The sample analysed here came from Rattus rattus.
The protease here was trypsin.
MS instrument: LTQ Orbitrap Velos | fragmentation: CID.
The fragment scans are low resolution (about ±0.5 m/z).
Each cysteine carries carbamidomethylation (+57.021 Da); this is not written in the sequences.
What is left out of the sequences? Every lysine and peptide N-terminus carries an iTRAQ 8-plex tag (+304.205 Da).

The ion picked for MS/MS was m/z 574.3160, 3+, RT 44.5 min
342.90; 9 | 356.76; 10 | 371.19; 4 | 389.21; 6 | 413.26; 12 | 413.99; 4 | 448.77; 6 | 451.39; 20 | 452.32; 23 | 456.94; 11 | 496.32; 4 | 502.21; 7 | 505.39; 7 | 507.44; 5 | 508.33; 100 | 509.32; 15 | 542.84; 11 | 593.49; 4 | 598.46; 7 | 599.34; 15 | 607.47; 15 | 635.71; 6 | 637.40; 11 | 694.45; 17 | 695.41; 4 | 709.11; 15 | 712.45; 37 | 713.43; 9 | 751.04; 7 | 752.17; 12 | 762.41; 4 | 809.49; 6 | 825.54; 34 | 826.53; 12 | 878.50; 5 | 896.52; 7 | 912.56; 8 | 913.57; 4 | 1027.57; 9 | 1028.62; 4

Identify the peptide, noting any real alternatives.
M(+15.99)FILSDGEGK
Reliability: 0.99
Competing matches: -

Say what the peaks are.
356.76: b3^2
413.26: b4^2
448.77: y6^2
451.39: y1
452.32: b1
456.94: b5^2
496.32: y7-H2O^2
508.33: y2
509.32: y2+i
542.84: b7^2
598.46: b8-H2O^2
599.34: b2
607.47: b8^2
637.40: y3
694.45: y4
695.41: y4+i
712.45: b3
713.43: b3+i
809.49: y5
825.54: b4
826.53: b4+i
878.50: y6-H2O
896.52: y6
912.56: b5
913.57: b5+i
1027.57: b6
1028.62: b6+i